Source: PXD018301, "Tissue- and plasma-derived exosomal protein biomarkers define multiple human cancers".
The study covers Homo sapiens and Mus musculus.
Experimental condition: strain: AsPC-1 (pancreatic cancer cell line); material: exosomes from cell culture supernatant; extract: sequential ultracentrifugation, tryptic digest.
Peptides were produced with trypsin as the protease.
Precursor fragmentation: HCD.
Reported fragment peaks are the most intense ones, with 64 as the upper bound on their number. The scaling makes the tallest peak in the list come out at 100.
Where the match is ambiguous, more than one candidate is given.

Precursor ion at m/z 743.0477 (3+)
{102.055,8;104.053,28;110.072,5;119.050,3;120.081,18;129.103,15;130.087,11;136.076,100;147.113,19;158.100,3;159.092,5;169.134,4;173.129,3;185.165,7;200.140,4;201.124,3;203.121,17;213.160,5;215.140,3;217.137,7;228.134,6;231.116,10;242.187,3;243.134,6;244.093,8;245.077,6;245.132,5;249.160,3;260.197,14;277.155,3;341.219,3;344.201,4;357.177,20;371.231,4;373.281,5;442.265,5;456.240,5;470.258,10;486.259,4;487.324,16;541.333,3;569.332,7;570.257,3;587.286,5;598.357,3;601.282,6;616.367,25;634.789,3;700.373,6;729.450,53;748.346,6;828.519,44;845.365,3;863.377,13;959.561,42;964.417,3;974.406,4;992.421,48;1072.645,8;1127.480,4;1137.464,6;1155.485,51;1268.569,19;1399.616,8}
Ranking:
#1 KLEDDFDEYIMVIENIIK, very high
Modified residues: none; Formula: C101H159N21O33S; Theoretical neutral mass: 2226.1130 Da; Precursor mass error: +3.7 ppm; Intensity explained: 91%; Backbone bonds with an ion: 16 of 17; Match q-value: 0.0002; Measured neutral mass: 2226.121 Da; Residues the ladder does not order: K1-L2
Marked peaks:
{102.055,8 [E immonium];104.053,28 [M immonium];110.072,5 [unassigned];119.050,3 [unassigned];120.081,18 [F immonium];129.103,15 [y1-H2O];130.087,11 [y1-NH3];136.076,100 [Y immonium];147.113,19 [y1];158.100,3 [unassigned];159.092,5 [unassigned];169.134,4 [unassigned];173.129,3 [unassigned];185.165,7 [internal VI-CO];200.140,4 [internal NI-CO];201.124,3 [unassigned];203.121,17 [internal MV-CO];213.160,5 [internal VI];215.140,3 [internal LE-CO];217.137,7 [internal IM-CO];228.134,6 [internal NI];231.116,10 [internal MV];242.187,3 [b2];243.134,6 [internal LE];244.093,8 [internal EN];245.077,6 [internal ED];245.132,5 [internal IM];249.160,3 [internal YI-CO];260.197,14 [y2];277.155,3 [internal YI];341.219,3 [internal NII];344.201,4 [internal IMV];357.177,20 [internal IEN];371.231,4 [b3];373.281,5 [y3];442.265,5 [unassigned];456.240,5 [unassigned];470.258,10 [internal IENI];486.259,4 [b4];487.324,16 [y4];541.333,3 [unassigned];569.332,7 [unassigned];570.257,3 [unassigned];587.286,5 [unassigned];598.357,3 [y5-H2O];601.282,6 [b5];616.367,25 [y5];634.789,3 [b10++];700.373,6 [unassigned];729.450,53 [y6];748.346,6 [b6];828.519,44 [y7];845.365,3 [b7-H2O];863.377,13 [b7];959.561,42 [y8];964.417,3 [unassigned];974.406,4 [b8-H2O];992.421,48 [b8];1072.645,8 [y9];1127.480,4 [unassigned];1137.464,6 [unassigned];1155.485,51 [b9];1268.569,19 [b10];1399.616,8 [b11]}